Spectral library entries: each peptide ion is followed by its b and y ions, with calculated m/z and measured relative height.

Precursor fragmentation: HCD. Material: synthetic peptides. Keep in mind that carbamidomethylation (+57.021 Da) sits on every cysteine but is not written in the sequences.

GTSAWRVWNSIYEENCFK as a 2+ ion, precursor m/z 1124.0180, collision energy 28
mz[147.113]=12 [y1],
mz[294.181]=59 [y2],
mz[454.212]=59 [y3],
mz[568.255]=86 [y4],
mz[697.297]=46 [y5],
mz[758.394]=47 [b7],
mz[826.340]=50 [y6],
mz[977.431]=37 [b16++],
mz[989.403]=100 [y7],
mz[1058.517]=45 [b9],
mz[1102.487]=21 [y8],
mz[1145.549]=17 [b10],
mz[1189.519]=14 [y9],
mz[1258.633]=100 [b11],
mz[1303.562]=24 [y10],
mz[1421.696]=24 [b12],
mz[1550.739]=18 [b13],
mz[1679.781]=41 [b14]

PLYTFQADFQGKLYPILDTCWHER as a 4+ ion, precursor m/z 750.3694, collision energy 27
mz[159.090]=7 [W immonium],
mz[175.119]=7 [y1],
mz[211.144]=39 [b2],
mz[304.162]=3 [y2],
mz[374.207]=9 [b3],
mz[441.220]=5 [y3],
mz[444.693]=6 [y6++],
mz[475.255]=4 [b4],
mz[502.206]=5 [y7++],
mz[558.748]=5 [y8++],
mz[622.324]=3 [b5],
mz[627.300]=7 [y4],
mz[663.817]=17 [y10++],
mz[688.344]=5 [y16+++],
mz[698.848]=3 [b12++],
mz[745.348]=6 [y11++],
mz[750.382]=100 [b6],
mz[755.390]=2 [b13++],
mz[793.051]=4 [y19+++],
mz[836.922]=10 [b14++],
mz[842.074]=9 [y20+++],
mz[865.938]=4 [y13++],
mz[875.757]=11 [y21+++],
mz[885.448]=2 [b15++],
mz[888.378]=6 [y6],
mz[894.448]=5 [y14++],
mz[899.105]=2 [b22+++],
mz[930.111]=11 [y22+++],
mz[936.446]=6 [b8],
mz[941.991]=2 [b16++],
mz[1003.405]=14 [y7],
mz[1032.012]=4 [y16++],
mz[1089.526]=3 [y17++],
mz[1116.489]=10 [y8],
mz[1125.044]=6 [y18++],
mz[1189.073]=4 [y19++],
mz[1326.626]=12 [y10]

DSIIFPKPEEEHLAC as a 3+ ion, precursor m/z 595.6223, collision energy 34
mz[179.048]=100 [y1],
mz[203.066]=44 [b2],
mz[250.086]=46 [y2],
mz[316.150]=43 [b3],
mz[363.170]=12 [y3],
mz[429.234]=11 [b4],
mz[492.708]=20 [y8++],
mz[500.229]=13 [y4],
mz[556.756]=25 [y9++],
mz[576.303]=2 [b5],
mz[605.282]=81 [y10++],
mz[629.271]=6 [y5],
mz[678.816]=67 [y11++],
mz[735.358]=46 [y12++],
mz[758.314]=4 [y6],
mz[791.900]=5 [y13++],
mz[835.416]=1 [y14++],
mz[887.356]=3 [y7],
mz[984.409]=76 [y8],
mz[1112.504]=6 [y9],
mz[1209.557]=15 [y10]

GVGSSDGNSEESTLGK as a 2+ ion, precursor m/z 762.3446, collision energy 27
mz[147.113]=15 [y1],
mz[157.097]=55 [b2],
mz[204.134]=100 [y2],
mz[214.119]=31 [b3],
mz[301.151]=40 [b4],
mz[317.218]=36 [y3],
mz[388.183]=9 [b5],
mz[418.266]=28 [y4],
mz[503.210]=16 [b6],
mz[505.298]=45 [y5],
mz[560.231]=6 [b7],
mz[568.757]=5 [y11++],
mz[612.273]=19 [y12++],
mz[634.341]=32 [y6],
mz[655.789]=20 [y13++],
mz[674.274]=6 [b8],
mz[684.300]=74 [y14++],
mz[733.834]=12 [y15++],
mz[850.415]=76 [y8],
mz[964.458]=29 [y9],
mz[1019.391]=4 [b11],
mz[1021.480]=82 [y10],
mz[1136.507]=65 [y11],
mz[1207.471]=7 [b13],
mz[1223.539]=69 [y12],
mz[1310.571]=15 [y13],
mz[1320.555]=6 [b14],
mz[1367.592]=58 [y14]

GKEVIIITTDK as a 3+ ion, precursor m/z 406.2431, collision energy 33
mz[147.113]=44 [y1],
mz[186.124]=29 [b2],
mz[232.621]=2 [y4++],
mz[262.140]=52 [y2],
mz[289.163]=1 [y5++],
mz[315.166]=19 [b3],
mz[363.187]=48 [y3],
mz[414.235]=46 [b4],
mz[451.781]=1 [y8++],
mz[464.235]=100 [y4],
mz[527.319]=59 [b5],
mz[577.319]=51 [y5],
mz[640.403]=21 [b6],
mz[690.403]=12 [y6]